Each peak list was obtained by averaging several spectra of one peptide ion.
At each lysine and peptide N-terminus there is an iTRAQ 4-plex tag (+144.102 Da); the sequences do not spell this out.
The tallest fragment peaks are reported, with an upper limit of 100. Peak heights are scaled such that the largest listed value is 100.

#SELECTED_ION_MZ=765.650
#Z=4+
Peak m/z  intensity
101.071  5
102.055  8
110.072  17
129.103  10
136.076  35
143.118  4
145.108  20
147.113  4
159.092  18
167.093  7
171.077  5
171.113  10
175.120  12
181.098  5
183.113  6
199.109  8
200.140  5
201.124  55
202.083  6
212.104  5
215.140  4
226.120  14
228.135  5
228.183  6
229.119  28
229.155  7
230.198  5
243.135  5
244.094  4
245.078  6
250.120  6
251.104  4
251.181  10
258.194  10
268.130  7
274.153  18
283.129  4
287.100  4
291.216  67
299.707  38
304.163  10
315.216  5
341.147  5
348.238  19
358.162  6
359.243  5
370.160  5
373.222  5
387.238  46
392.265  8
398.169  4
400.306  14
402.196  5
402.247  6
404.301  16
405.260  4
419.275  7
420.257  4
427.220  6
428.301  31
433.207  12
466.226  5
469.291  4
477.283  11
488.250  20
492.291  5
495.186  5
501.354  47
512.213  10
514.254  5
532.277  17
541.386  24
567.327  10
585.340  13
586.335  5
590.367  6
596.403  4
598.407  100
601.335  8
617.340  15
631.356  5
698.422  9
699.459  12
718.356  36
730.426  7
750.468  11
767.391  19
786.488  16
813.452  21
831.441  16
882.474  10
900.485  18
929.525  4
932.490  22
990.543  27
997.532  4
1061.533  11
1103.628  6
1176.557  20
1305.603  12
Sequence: EIPTLDSPQNGNPTSYTSNLSTPPLK
Match confidence: almost certain, 99%
Alternatives: nothing close
PTMs: only the fixed ones
Backbone bonds with an ion: 14 of 25
Order not shown by the fragments: P3-T4, Q9-G11, N12-L20
Ions assigned: y1 291.22, y2 404.30, y3 501.35, y3²⁺ 251.18, y4 598.41, y4²⁺ 299.71, y5 699.46, y6 786.49, y15²⁺ 882.47, b1 274.15, b2 387.24, b4 585.34, b5 698.42, b6 813.45, b7 900.49, b8 997.53, b4-H2O 567.33, a2 359.24, internal SNLS 402.20, internal PTLD 427.22, internal PTLDS 514.25, imm(Q) 101.07, imm(E) 102.06, imm(Y) 136.08, tag ion 145.11, b4 isotope 586.34

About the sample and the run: Sample organism: Plasmodium falciparum. MS2 fragmentation method: HCD.